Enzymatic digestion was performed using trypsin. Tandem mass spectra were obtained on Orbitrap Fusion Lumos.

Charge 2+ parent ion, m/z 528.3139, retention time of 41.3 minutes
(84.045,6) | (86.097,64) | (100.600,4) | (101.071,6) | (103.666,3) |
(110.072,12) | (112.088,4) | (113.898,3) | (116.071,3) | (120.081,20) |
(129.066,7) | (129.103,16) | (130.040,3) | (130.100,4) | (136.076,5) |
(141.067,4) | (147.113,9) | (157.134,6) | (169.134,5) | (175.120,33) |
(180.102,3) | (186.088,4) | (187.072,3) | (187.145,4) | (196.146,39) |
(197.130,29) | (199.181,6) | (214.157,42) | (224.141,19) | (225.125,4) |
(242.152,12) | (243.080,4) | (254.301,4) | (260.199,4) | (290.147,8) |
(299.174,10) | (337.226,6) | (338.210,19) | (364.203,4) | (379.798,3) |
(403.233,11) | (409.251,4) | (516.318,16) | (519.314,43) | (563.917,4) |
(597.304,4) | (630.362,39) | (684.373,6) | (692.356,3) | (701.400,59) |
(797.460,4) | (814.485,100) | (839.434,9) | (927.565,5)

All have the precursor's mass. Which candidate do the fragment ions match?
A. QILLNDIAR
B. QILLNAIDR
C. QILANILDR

Answer: C, QILANILDR. b and y ions matched: 5 for A, 7 for B and 9 for C.

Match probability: 0.99
Ion assignments: 814.485 -> y7, 86.097 -> imm L/I, 701.400 -> y6, 519.314 -> prec-H2O^2, 214.157 -> a2, 630.362 -> y5, 175.120 -> y1, 338.210 -> b3-NH3, 224.141 -> b2-H2O, 516.318 -> y4, 242.152 -> b2, 403.233 -> y3, 299.174 -> int LAN, 290.147 -> y2, 101.071 -> a1, 684.373 -> y6-NH3, 337.226 -> b3-H2O, 84.045 -> imm Q-NH3, 927.565 -> y8, 186.088 -> int AN, 225.125 -> b2-NH3, 797.460 -> y7-NH3, 409.251 -> b4-NH3, 112.088 -> imm R-NH3